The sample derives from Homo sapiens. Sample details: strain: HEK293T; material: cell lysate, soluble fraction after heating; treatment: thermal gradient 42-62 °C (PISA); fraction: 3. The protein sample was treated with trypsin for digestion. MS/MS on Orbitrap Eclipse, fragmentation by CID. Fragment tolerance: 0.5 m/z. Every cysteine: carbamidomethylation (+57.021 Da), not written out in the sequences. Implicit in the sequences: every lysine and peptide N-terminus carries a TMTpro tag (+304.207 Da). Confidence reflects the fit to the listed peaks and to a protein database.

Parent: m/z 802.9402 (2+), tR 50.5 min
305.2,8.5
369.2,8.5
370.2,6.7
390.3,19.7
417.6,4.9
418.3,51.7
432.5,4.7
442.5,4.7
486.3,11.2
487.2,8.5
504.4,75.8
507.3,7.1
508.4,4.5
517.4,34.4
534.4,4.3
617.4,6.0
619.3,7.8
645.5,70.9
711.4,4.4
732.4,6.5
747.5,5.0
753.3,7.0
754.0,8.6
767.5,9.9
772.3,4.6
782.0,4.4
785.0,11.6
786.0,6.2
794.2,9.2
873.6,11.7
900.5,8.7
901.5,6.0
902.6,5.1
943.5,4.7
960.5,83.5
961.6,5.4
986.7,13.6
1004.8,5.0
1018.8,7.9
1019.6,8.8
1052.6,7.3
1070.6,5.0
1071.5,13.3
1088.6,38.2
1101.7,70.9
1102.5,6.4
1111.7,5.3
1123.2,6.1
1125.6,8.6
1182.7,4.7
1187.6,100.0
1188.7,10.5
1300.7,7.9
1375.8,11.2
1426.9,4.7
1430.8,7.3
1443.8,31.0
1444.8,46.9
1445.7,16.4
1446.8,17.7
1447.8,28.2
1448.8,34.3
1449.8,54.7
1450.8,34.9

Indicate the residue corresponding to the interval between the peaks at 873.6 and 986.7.
A difference of 113.1 is observed; it matches leucine or isoleucine (L/I), residue mass 113.1.

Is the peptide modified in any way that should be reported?
No, nothing to report.

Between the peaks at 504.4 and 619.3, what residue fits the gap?
It works out to 114.9, which fits aspartate (D) (residue mass 115.0).

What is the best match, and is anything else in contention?
IVQPMIDQSNR, confident, 99%

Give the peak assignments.
504.4: y(4)+
619.3: y(5)+
732.4: y(6)+
432.5: y(7)++
960.5: y(8)+
1088.6: y(9)+
1187.6: y(10)+
418.3: b(1)+
517.4: b(2)+
645.5: b(3)+
873.6: b(5)+
986.7: b(6)+
1101.7: b(7)+
1430.8: b(10)+
486.3: y(4)-H2O+
943.5: y(8)-NH3+
1070.6: y(9)-H2O+
1071.5: y(9)-NH3+
390.3: a(1)+
617.4: a(3)+
794.2: prec-H2O++
961.6: y(8)+ isotope
1102.5: b(7)+ isotope
1188.7: y(10)+ isotope

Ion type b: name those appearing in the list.
b1, b2, b3, b5, b6, b7 and b10.

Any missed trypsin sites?
There are none.